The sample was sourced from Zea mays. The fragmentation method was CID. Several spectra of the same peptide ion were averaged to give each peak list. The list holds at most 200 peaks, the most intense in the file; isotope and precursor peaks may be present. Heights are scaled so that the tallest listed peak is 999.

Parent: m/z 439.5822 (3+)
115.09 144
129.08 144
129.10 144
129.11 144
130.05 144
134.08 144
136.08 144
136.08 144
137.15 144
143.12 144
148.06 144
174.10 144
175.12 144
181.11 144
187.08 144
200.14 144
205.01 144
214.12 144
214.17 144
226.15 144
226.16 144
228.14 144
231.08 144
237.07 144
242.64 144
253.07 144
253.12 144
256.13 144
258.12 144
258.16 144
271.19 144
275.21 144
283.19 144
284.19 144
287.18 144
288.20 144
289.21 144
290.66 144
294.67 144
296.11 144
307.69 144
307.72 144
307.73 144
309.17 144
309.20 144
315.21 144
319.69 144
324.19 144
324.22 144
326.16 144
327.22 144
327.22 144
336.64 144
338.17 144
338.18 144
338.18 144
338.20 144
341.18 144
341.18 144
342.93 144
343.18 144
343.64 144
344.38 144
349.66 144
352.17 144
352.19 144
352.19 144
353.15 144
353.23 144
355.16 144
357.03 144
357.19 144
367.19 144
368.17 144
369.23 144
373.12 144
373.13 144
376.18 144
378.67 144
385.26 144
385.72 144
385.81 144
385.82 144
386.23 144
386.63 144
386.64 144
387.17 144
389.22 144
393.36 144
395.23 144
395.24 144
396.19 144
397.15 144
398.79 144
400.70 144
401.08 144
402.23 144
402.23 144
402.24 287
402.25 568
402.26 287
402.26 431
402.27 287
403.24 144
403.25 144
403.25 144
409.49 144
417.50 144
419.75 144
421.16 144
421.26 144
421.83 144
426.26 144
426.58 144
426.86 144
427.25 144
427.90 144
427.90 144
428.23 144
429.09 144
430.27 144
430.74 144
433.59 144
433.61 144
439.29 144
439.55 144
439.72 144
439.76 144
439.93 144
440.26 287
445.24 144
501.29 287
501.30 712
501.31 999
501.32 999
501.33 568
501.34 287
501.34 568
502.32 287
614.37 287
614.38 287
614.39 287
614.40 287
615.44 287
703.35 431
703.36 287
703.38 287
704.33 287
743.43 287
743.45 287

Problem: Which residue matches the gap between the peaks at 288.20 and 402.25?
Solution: Gap of 114.05 observed, consistent with residue mass 114.04 for asparagine (N).

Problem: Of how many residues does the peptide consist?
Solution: It has 11 residues.

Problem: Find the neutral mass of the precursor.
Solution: 1315.725 Da, the result of (m/z minus 1.00728) times 3.

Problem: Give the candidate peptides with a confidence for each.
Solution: GPKYQEIVNIR (0.99)

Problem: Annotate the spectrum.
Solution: 175.12 is y1, 242.64 is y4-NH3^2, 271.19 is y2-NH3, 288.20 is y2, 307.69 is y5^2, 343.18 is b6-H2O^2, 352.17 is b6^2, 402.25 is y3, 427.25 is y7-H2O^2, 428.23 is b4-H2O, 433.59 is precursor-H2O^3, 501.32 is y4, 614.40 is y5, 703.35 is b6, 743.43 is y6

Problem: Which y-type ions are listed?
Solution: y1, y2, y3, y4, y5 and y6.

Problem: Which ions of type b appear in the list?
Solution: b6.